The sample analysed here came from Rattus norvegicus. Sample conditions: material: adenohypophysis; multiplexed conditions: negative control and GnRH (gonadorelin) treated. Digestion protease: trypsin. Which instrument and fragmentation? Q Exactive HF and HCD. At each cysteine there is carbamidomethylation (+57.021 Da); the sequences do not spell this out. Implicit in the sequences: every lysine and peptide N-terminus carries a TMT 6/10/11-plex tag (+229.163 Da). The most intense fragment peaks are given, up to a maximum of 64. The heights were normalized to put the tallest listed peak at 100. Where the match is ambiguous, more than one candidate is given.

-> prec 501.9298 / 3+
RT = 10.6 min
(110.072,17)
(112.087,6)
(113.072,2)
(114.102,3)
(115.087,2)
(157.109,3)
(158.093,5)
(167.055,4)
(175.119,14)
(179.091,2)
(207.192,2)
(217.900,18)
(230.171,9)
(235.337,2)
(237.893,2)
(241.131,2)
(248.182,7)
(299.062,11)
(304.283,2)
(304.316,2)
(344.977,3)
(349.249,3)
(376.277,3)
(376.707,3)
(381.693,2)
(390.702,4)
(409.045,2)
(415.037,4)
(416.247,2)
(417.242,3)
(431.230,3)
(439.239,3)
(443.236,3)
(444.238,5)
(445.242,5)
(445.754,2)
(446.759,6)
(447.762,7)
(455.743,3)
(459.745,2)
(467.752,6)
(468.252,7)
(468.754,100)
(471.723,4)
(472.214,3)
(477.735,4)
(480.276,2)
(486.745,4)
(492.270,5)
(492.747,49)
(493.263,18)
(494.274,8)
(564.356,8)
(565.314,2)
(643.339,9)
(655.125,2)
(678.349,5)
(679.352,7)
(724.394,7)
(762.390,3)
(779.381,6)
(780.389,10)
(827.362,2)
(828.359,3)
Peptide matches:
#1 FHEHCSTK	fair
Labelled peaks: imm. H 110.072, b4 780.389, whole tag 230.171, b3 643.339, y3 564.356, y4 724.394, b4++ 390.702, y6-H2O++ 486.745, y5++ 431.230, y1 376.277, b4-H2O 762.390, a1 349.249, b4-H2O++ 381.693